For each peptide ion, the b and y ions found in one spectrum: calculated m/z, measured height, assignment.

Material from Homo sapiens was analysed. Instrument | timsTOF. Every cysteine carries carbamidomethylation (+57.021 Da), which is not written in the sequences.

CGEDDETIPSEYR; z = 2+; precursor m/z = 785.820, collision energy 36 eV
218.059 11 b2
338.182 15 y2
347.102 14 b3
462.129 23 b4
467.225 7 y3
554.257 13 y4
577.156 12 b5
651.310 100 y5
706.198 18 b6
764.394 14 y6
807.246 20 b7
865.441 31 y7
920.330 28 b8
994.484 22 y8
1109.511 8 y9
1224.538 4 y10
1233.458 8 b11
1353.580 13 y11
1396.521 3 b12
1410.602 14 y12

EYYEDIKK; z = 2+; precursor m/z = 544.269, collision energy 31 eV
293.113 40 b2
388.292 56 y3
456.177 20 b3
503.319 38 y4
585.219 10 b4
632.361 43 y5
700.246 15 b5
795.425 100 y6
813.330 23 b6
941.425 14 b7
958.488 20 y7

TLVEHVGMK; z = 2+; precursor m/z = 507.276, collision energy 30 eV
215.139 10 b2
278.153 8 y2
314.207 9 b3
335.175 24 y3
434.243 26 y4
443.250 9 b4
571.302 8 y5
580.309 11 b5
679.377 13 b6
700.345 31 y6
736.399 7 b7
799.413 100 y7
867.439 19 b8
912.497 17 y8

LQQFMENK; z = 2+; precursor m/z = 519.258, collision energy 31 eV
242.150 100 b2
261.156 71 y2
370.208 28 b3
390.198 38 y3
517.277 79 b4
521.239 57 y4
648.317 75 b5
668.307 39 y5
777.360 42 b6
796.366 87 y6
924.424 40 y7

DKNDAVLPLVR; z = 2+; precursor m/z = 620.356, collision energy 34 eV
244.129 38 b2
358.172 29 b3
387.271 41 y3
473.199 26 b4
484.324 100 y4
544.236 65 b5
597.408 92 y5
643.305 26 b6
696.477 89 y6
756.389 52 b7
767.514 40 y7
882.541 48 y8
966.525 21 b9
996.584 83 y9
1065.594 21 b10

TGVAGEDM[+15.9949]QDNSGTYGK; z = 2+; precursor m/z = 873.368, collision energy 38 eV
258.145 39 b3
329.182 58 b4
367.198 98 y3
386.203 73 b5
468.245 50 y4
515.246 73 b6
525.267 72 y5
612.299 100 y6
630.273 63 b7
726.342 35 y7
777.308 53 b8
841.369 76 y8
905.367 19 b9
969.427 30 y9
1020.394 59 b10
1116.463 29 y10
1134.437 38 b11
1221.469 27 b12
1231.490 46 y11
1360.532 36 y12
1417.554 95 y13
1488.591 32 y14
1587.659 52 y15
1599.623 43 b16

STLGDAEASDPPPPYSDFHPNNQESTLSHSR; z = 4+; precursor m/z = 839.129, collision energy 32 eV
674.299 36 b7
700.374 16 y6
745.336 31 b8
827.390 100 y14++
832.368 43 b9
947.395 58 b10
1058.478 98 y18++
1098.479 58 b21++
1107.004 61 y19++
1155.501 26 b22++
1155.530 59 y20++

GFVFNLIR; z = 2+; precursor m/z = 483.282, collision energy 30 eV
205.097 17 b2
288.203 17 y2
304.166 18 b3
401.287 30 y3
515.330 33 y4
662.398 100 y5
761.467 37 y6

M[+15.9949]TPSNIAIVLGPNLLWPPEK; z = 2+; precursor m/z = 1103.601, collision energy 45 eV
373.208 88 y3
470.261 100 y4
660.302 44 b6
731.339 61 b7
769.424 28 y6
844.423 54 b8
882.508 64 y7
943.492 34 b9
1056.576 51 b10
1093.604 24 y9
1150.625 66 y10
1263.710 39 y11
1362.778 42 y12

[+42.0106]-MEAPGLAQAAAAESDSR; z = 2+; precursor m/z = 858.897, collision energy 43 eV
303.101 73 b2
374.138 54 b3
464.210 50 y4
471.191 54 b4
528.212 51 b5
593.253 65 y5
641.296 41 b6
664.290 83 y6
712.333 34 b7
735.327 40 y7
806.364 25 y8
840.392 16 b8
877.401 31 y9
911.429 100 b9
982.466 20 b10
1005.460 70 y10
1053.503 15 b11
1076.497 29 y11
1189.581 32 y12
1246.602 28 y13
1340.615 22 b14
1343.655 50 y14
1414.692 15 y15
1543.735 42 y16

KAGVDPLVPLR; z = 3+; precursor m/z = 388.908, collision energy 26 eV
257.161 39 b3
288.203 13 y2
356.229 100 b4
385.256 38 y3
471.256 72 b5
484.324 64 y4
568.309 59 b6
597.408 81 y5
681.393 33 b7
694.461 23 y6
780.461 29 b8

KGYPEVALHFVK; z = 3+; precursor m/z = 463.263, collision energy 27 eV
246.181 38 y2
265.658 62 y4++
322.200 54 y5++
349.187 9 b3
357.719 39 y6++
393.250 27 y3
407.253 49 y7++
446.240 36 b4
498.269 36 b9++
520.300 100 y9++
530.309 41 y4
575.282 91 b5
601.832 60 y10++
630.343 21 y11++
643.393 50 y5
674.351 19 b6
714.430 86 y6
745.388 40 b7
813.498 64 y7
858.472 25 b8
942.541 16 y8
995.531 16 b9
1039.594 20 y9